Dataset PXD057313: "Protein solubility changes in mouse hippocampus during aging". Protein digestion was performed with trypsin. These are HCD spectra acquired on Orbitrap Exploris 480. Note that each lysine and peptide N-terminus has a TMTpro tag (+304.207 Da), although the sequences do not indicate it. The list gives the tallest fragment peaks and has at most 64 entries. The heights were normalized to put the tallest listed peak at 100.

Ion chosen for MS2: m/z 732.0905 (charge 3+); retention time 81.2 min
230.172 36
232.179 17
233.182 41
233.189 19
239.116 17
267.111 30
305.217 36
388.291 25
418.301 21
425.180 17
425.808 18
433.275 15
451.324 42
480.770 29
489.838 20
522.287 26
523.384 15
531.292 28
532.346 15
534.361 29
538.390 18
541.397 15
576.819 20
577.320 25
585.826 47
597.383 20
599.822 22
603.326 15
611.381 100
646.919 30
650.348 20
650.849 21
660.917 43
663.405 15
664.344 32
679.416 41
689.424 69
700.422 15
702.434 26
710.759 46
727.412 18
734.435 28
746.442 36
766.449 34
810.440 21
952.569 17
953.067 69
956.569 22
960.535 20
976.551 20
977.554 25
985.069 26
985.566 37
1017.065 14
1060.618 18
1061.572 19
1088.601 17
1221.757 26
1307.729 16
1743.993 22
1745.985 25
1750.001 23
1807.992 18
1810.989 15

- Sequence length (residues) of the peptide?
  10 amino acid residues.

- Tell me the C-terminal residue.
  Lysine, symbol K.

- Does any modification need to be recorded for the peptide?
  Yes, this peptide has oxidation on M7 and oxidation on M9.

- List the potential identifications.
  KLQQDVM(+15.99)EM(+15.99)K
Certainty: high, 99%

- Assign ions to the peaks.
  whole tag	305.217
b2++	425.808
y1	451.324
b3++	489.838
y2-CH4SO	534.361
b5++	611.381
b6++	660.917
y3-CH4SO	663.405
p-CH4SO+++	710.759
y3	727.412
b7++	734.435
y4-CH4SO	810.440
b5	1221.757

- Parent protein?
  Kinesin-like protein KIF21A (Kif21a, Q9QXL2), residues 760 to 769.

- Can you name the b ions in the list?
  b2, b3, b5, b6 and b7.

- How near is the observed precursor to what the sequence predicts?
  The m/z should be 732.0846 in theory, so the error is +8.1 ppm.

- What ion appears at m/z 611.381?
  What appears at m/z 611.381 is b5++, namely the first 5 residues (KLQQD), charge 2+.